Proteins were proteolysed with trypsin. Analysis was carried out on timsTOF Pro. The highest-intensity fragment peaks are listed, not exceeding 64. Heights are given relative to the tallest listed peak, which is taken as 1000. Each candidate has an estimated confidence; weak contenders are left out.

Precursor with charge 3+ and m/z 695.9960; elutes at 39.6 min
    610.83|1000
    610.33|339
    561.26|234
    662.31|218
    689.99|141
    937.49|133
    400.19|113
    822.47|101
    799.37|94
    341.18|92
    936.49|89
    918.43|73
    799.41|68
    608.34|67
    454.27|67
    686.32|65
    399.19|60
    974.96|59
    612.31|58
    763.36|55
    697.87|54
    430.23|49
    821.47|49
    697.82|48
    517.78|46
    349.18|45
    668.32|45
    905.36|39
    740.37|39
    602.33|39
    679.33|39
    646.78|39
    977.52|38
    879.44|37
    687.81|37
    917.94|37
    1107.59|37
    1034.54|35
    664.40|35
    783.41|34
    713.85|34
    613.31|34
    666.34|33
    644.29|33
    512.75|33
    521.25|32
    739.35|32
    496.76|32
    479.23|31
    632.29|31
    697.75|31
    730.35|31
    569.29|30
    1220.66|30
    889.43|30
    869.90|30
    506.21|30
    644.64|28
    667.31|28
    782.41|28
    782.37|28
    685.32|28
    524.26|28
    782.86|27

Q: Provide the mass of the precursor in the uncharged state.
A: 2084.966 Da, which is the difference m/z − 1.00728 multiplied by 3.

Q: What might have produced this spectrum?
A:
1) HNGTIYLMDEIHTPDSSR - 99%

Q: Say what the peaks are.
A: 349.18 -> y3; 400.19 -> y7^2+; 521.25 -> y9^2+; 561.26 -> y5; 644.29 -> y11^2+; 662.31 -> y6; 668.32 -> b6-18; 686.32 -> b6; 689.99 -> precursor-18^3+; 763.36 -> b13^2+; 782.37 -> y13^2+; 799.37 -> y7; 799.41 -> b7; 889.43 -> y15^2+; 917.94 -> y16^2+; 918.43 -> y16^2+ iso1; 974.96 -> y17^2+

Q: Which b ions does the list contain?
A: b6, b7 and b13.

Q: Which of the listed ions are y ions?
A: y3, y5, y6, y7, y9, y11, y13, y15, y16 and y17.

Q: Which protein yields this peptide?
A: Phosphoribosylaminoimidazole-succinocarboxamide synthase (purC, A0A5C6LIW6), residues 207 to 224.